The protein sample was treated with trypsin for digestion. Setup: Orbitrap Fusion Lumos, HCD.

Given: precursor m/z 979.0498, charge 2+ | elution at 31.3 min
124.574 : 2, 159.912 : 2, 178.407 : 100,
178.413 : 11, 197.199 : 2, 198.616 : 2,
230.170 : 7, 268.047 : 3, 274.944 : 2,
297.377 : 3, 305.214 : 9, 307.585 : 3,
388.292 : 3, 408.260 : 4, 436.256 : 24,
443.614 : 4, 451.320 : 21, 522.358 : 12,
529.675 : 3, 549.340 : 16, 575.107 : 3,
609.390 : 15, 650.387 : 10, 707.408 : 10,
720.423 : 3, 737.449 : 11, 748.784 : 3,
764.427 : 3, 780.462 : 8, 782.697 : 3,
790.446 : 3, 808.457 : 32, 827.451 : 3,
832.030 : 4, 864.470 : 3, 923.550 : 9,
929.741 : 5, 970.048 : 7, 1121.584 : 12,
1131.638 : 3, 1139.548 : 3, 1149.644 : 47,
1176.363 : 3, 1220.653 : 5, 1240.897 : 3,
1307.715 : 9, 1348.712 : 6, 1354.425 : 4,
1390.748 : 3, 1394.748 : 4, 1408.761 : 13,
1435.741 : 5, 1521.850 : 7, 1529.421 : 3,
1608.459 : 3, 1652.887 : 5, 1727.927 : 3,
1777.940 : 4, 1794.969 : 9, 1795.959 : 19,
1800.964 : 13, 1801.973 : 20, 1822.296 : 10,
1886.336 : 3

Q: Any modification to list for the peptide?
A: Yes, it is modified: a TMTpro tag on the N-terminus and a TMTpro tag on K13.

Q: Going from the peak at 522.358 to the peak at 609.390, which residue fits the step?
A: Here the gap is 87.032, a match for serine (S) with its residue mass of 87.032.

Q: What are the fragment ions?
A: 305.21 = intact tag; 408.26 = a1; 436.26 = b1; 451.32 = y1; 522.36 = y2; 549.34 = b2; 609.39 = y3; 650.39 = b3; 707.41 = b4; 720.42 = y4-NH3; 737.45 = y4; 780.46 = a5; 790.45 = b5-H2O; 808.46 = b5; 923.55 = y6; 970.05 = precursor-H2O++; 1121.58 = b8; 1131.64 = y8-H2O; 1149.64 = y8; 1220.65 = b9; 1307.72 = y10; 1348.71 = b10; 1390.75 = y11-H2O; 1408.76 = y11; 1435.74 = b11; 1521.85 = y12

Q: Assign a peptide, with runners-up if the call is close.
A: [TMTpro]-MLTGTPESVQSAK[TMTpro]
Assignment confidence: high

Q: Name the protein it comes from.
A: Far upstream element-binding protein 1 (FUBP1, Q96AE4), residues 149 to 161.

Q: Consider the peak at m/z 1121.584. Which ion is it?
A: The ion b8 accounts for m/z 1121.584: the first 8 residues (MLTGTPES), charge 1+.

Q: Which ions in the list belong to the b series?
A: b1, b2, b3, b4, b5, b8, b9, b10 and b11.

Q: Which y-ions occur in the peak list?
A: y1, y2, y3, y4, y6, y8, y10, y11 and y12.